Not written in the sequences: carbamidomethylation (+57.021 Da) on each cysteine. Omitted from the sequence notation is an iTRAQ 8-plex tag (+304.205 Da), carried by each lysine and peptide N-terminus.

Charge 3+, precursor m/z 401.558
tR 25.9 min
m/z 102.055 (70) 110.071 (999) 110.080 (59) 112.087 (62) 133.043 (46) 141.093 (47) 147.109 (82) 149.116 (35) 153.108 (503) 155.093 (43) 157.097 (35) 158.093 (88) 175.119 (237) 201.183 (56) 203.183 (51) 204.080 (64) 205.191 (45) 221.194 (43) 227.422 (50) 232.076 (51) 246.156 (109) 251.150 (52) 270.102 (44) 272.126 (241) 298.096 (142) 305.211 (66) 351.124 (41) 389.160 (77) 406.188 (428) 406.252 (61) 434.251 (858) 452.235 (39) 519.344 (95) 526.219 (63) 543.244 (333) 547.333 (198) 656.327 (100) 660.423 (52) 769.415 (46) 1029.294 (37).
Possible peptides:
  ELLHCAR, 0.99
PTMs: only the fixed ones
Chemical formula: C44[13C]7H87N16[15N]O14S
Explained intensity: 80%
Backbone bonds with an ion: 6 of 6
Measured neutral mass: 1201.652 Da
Order taken from the database: none
Ions assigned:
imm(E) 102.055
imm(H) 110.071
imm(R-NH3) 112.087
imm(C(cam)) 133.043
y1-NH3 158.093
y1 175.119
internal CA-CO 204.080
internal CA 232.076
y2 246.156
internal LH 251.150
internal HC-CO 270.102
y4++ 272.126
internal HC 298.096
cleaved tag 305.211
y3-NH3 389.160
y3 406.188
a1 406.252
b1 434.251
a2 519.344
y4-NH3 526.219
y4 543.244
b2 547.333
y5 656.327
b3 660.423
y6 769.415

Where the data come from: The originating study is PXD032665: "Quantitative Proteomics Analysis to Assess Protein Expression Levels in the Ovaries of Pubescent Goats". Sample organism: Capra hircus. Sample conditions: strain: Anhui white goat; material: ovary; itraq mix: prepubertal and pubertal ovaries. For digestion, trypsin was used. Instrument | Q Exactive HF.